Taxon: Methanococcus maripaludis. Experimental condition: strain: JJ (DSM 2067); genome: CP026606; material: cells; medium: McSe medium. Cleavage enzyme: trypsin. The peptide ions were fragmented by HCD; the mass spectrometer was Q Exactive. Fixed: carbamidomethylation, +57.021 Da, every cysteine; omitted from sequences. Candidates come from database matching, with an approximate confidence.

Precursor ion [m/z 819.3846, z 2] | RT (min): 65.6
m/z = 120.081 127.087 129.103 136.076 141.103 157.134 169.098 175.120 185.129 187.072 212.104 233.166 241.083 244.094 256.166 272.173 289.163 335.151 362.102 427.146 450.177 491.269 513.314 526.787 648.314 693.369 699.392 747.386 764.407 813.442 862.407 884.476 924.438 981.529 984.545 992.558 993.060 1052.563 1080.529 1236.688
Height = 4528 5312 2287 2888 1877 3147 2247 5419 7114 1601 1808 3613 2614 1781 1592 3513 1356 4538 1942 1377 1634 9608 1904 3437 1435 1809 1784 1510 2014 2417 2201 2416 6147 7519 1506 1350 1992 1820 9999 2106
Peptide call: EEEGIGVCAGAYLGGR
Posterior probability: 0.90
Other candidates: none close
Modifications: only the fixed ones
Molecular formula: C68H108N20O25S
Calculated monoisotopic mass: 1636.7515 Da
Error: +1.9 ppm
Matched intensity: 28%
Bond coverage: 6 of 15
Observed mass: 1636.755 Da
Residues the ladder does not order: E1-I5, G6-V7, G10-L13
Ions assigned:
m/z 136.076: Y immonium
m/z 175.120: y1
m/z 241.083: b2-H2O
m/z 289.163: y3
m/z 427.146: b4-H2O
m/z 693.369: y7
m/z 747.386: y8-NH3
m/z 764.407: y8
m/z 924.438: y9
m/z 1080.529: y11